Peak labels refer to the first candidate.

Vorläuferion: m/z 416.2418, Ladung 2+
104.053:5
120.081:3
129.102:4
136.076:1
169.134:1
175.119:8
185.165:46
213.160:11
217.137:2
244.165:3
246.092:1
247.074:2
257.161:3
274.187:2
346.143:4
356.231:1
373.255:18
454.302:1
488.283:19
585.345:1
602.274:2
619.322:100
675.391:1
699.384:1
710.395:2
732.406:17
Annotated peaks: 104.053 -> imm. M | 175.119 -> y1 | 185.165 -> a2 | 213.160 -> b2 | 247.074 -> int MD | 257.161 -> y2-NH3 | 274.187 -> y2 | 346.143 -> int MDV | 356.231 -> y3-NH3 | 373.255 -> y3 | 488.283 -> y4 | 619.322 -> y5 | 732.406 -> y6
Best match: VIMDVVR
P(correct): 0.99
Formula: C36H66N10O10S
Precursor error: +0.8 ppm
From protein: Fibronectin type-III domain-containing protein (Amuc_1593, B2ULM6)

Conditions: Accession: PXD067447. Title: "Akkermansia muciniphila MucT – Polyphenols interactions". Sample origin: Akkermansia muciniphila ATCC BAA-835. Sample conditions: strain: MucT (ATCC BAA-835); material: cells; medium: basal medium; treatment: vehicle control; time: 21 h. Protein digestion was performed with trypsin. Precursors were fragmented using HCD; instrument: Orbitrap Exploris 480.